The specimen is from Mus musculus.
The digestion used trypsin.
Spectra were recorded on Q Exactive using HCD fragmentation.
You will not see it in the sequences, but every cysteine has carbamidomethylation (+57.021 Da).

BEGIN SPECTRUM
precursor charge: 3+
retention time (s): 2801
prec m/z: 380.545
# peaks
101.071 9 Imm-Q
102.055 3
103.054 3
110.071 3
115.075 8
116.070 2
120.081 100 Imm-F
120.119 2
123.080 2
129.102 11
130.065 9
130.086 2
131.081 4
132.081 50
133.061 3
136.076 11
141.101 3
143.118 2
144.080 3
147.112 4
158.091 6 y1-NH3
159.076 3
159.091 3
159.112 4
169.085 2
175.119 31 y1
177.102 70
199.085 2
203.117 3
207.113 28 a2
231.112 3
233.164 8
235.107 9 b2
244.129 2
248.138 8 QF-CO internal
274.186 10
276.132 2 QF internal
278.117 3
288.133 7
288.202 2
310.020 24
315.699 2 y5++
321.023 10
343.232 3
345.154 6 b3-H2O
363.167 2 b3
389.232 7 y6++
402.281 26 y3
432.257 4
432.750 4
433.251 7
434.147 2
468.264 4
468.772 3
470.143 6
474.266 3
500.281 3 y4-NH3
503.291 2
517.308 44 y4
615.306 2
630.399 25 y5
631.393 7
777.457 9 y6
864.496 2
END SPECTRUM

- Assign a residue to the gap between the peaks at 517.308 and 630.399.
  The separation is 113.091, consistent with leucine or isoleucine (L/I) at residue mass 113.084.

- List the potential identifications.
  1. FSQFIDVKR - 99%

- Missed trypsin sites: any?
  The number of missed sites is 1: after K8.